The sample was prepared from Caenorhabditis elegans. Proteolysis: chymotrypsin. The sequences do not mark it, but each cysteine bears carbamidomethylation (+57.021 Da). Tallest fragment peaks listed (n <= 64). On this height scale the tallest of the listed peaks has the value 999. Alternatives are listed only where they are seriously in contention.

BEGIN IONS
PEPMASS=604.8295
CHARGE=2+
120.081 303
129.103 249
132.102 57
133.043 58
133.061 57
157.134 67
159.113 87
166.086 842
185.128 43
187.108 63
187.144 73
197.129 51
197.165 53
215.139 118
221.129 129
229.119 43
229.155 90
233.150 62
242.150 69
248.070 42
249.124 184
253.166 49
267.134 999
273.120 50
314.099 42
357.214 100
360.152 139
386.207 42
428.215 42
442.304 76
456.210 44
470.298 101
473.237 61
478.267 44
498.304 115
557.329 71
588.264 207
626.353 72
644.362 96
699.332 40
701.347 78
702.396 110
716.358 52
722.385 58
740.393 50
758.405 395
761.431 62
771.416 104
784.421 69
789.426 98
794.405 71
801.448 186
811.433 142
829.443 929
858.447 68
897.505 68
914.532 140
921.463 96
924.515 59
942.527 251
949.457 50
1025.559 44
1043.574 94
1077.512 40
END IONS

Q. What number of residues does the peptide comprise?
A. Residue count: 11.

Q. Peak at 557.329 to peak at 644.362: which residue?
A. The distance between the peaks is 87.033, which fits the residue mass of serine (S), 87.032.

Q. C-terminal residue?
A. Phenylalanine, symbol F.

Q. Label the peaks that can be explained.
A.
- y1 +F, 166.09
- y2 +T, 267.13
- b3 +KLD, 357.21
- b4 +L, 470.30
- b5 +S, 557.33
- b6 +S, 644.36
- b7 +N, 758.41
- b8 +A, 829.44
- b9 +I, 942.53
- b10 +T, 1043.57
- y2-H2O, 249.12
- y9-H2O, 949.46
- b6-H2O, 626.35
- b7-H2O, 740.39
- b8-H2O, 811.43
- b9-H2O, 924.52
- b10-H2O, 1025.56
- a4, 442.30
- a8, 801.45
- a9, 914.53
- int AI-CO, 157.13
- int AI, 185.13
- int IT-CO, 187.14
- int IT-H2O, 197.13
- int IT, 215.14
- int LD, 229.12
- int SNA, 273.12
- int SSNA, 360.15
- int SNAI, 386.21
- imm(F), 120.08

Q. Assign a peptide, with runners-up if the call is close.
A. KLDLSSNAITF
Reliability: 0.99

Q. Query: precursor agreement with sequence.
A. The calculated m/z equals 604.8297; accordingly, the error equals -0.3 ppm.

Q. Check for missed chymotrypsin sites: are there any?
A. 2 skipped, after L2 and L4.